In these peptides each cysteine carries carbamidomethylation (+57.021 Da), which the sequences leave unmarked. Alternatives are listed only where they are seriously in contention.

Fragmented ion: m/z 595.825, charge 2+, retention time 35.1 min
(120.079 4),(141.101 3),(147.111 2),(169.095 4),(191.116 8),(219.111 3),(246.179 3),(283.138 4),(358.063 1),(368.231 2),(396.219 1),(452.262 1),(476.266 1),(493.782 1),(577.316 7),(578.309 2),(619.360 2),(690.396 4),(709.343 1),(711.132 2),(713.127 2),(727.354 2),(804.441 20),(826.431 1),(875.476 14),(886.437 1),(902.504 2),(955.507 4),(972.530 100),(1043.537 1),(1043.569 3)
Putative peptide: FAPANITTEVK
Match confidence: secure
Runners-up: none found
Modifications: none
Molecular formula: C54H87N13O17
Intensity explained: 89%
Protein's organism: Drosophila melanogaster
Observed mass: 1189.635 Da
What each peak is: 120.079 [immonium F], 141.101 [int AP-CO], 147.111 [y_1], 169.095 [int AP], 191.116 [a_2], 219.111 [b_2], 246.179 [y_2], 283.138 [int PAN], 396.219 [int PANI], 476.266 [y_4], 577.316 [y_5], 690.396 [y_6], 804.441 [y_7], 875.476 [y_8], 955.507 [y_9-NH3], 972.530 [y_9], 1043.569 [y_10]

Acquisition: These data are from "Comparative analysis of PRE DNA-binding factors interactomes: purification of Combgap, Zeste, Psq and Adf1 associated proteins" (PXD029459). The sample comes from Drosophila melanogaster. Sample conditions: strain: S2 cells; material: nuclear extract; extract: immunoprecipitation eluate. Digest: trypsin. Instrument used: Orbitrap Fusion Lumos.